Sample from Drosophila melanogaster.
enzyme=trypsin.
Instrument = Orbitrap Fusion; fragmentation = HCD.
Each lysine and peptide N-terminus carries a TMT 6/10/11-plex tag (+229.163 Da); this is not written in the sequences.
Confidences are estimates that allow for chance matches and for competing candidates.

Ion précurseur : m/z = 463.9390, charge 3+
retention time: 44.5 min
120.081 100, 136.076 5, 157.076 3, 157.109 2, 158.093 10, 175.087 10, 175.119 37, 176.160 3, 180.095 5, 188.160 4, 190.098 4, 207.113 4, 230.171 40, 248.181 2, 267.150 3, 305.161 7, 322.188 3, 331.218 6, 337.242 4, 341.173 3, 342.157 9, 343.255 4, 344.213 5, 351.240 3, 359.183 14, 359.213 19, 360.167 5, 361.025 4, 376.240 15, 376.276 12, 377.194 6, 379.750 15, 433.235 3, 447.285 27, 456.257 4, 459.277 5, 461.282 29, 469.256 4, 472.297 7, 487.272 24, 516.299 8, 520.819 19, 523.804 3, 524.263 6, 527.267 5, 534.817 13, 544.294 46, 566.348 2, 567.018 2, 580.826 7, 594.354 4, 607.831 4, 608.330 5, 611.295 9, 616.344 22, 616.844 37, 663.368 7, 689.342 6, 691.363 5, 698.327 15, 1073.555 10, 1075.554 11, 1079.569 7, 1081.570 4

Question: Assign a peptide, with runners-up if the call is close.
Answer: NKGYFFR
Assignment confidence: 0.99

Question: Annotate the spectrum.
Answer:
120.081 imm(F)
136.076 imm(Y)
157.109 y1-H2O
158.093 y1-NH3
175.119 y1
230.171 cleaved tag
305.161 y2-NH3
322.188 y2
344.213 b1
351.240 b2++
379.750 b3++
461.282 b4++
469.256 y3
523.804 y6++
534.817 b5++
689.342 y5